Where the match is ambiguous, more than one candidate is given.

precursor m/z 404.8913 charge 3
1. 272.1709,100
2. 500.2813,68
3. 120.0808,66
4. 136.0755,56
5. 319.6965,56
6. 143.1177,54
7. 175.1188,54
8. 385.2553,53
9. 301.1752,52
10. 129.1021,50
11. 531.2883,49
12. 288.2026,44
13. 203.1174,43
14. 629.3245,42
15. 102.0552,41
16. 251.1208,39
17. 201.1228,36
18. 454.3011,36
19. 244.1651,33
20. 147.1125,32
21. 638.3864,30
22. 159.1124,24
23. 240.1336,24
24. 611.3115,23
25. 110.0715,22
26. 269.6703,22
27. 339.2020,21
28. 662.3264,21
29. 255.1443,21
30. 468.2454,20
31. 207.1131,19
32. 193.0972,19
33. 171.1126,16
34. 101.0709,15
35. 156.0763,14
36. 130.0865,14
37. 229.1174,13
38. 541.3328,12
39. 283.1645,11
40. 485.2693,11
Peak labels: y1 +R = 175.12, y2 +P = 272.17, y3 +I = 385.26, y4 +D = 500.28, y5 +E = 629.32, b4 = 485.27, y2-NH3 = 255.14, y5-H2O = 611.31, b2-NH3 = 240.13, b2-H2O 2+ = 120.08, b3-NH3 = 339.20, b4-NH3 = 468.25, a1 = 101.07, E immonium = 102.06
Proposed peptide: QKVEVEDIPR - confident
Modifications: none
Molecular formula: C52H89N15O18
Calculated mass: 1211.6510 Da
Precursor error: +0.9 ppm
Share of listed intensity explained: 41%
Bonds covered: 6 of 9
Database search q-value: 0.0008
Precursor neutral mass: 1211.652 Da
Residues the ladder does not order: Q1-E4

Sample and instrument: This sample is of Marchantia polymorpha origin. Recorded for this sample: run type: fraction series; material: thallus with rhizoids; pooled conditions: Tak-1, Tak-2, Mpfer-1, Mpmri-1; extract: strong cation exchange fractionation; fraction: SCX fraction 6. Enzyme: trypsin. Fragmentation: HCD; instrument: Q Exactive Plus.